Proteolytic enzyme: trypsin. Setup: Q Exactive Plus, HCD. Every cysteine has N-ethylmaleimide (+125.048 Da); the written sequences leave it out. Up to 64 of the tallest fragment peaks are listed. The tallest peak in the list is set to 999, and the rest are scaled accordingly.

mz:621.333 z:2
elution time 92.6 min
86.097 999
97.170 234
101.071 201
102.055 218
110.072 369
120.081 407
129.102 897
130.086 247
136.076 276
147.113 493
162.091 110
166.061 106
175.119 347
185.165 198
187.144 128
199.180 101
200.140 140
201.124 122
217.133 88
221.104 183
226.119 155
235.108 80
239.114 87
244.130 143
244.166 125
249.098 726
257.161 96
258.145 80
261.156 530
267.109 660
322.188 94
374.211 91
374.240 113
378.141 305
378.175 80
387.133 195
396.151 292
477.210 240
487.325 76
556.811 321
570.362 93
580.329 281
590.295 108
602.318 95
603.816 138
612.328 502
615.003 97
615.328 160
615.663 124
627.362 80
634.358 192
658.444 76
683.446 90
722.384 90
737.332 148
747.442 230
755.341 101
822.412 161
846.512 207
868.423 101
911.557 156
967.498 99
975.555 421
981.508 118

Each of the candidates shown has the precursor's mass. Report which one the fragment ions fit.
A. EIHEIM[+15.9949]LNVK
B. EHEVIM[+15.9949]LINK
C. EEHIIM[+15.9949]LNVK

Which one? B, EHEVIM[+15.9949]LINK. Matched b and y ions by option: 2 for A, 15 for B and 4 for C.

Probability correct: 99%
Assignments: 86.097 (immonium L/I) | 102.055 (a1) | 110.072 (immonium H) | 129.102 (y1-H2O) | 130.086 (y1-NH3) | 147.113 (y1) | 239.114 (a2) | 244.130 (y2-NH3) | 249.098 (b2-H2O) | 261.156 (y2) | 267.109 (b2) | 374.211 (internal-IM[+15.9949]L) | 374.240 (y3) | 378.141 (b3-H2O) | 378.175 (b6^2+) | 396.151 (b3) | 477.210 (b4-H2O) | 487.325 (y4) | 556.811 (y9^2+) | 570.362 (y5-CH4SO) | 590.295 (b5-H2O) | 612.328 (precursor-H2O^2+) | 634.358 (y5) | 683.446 (y6-CH4SO) | 737.332 (b6-H2O) | 747.442 (y6) | 755.341 (b6) | 846.512 (y7) | 868.423 (b7) | 911.557 (y8-CH4SO) | 975.555 (y8) | 981.508 (b8)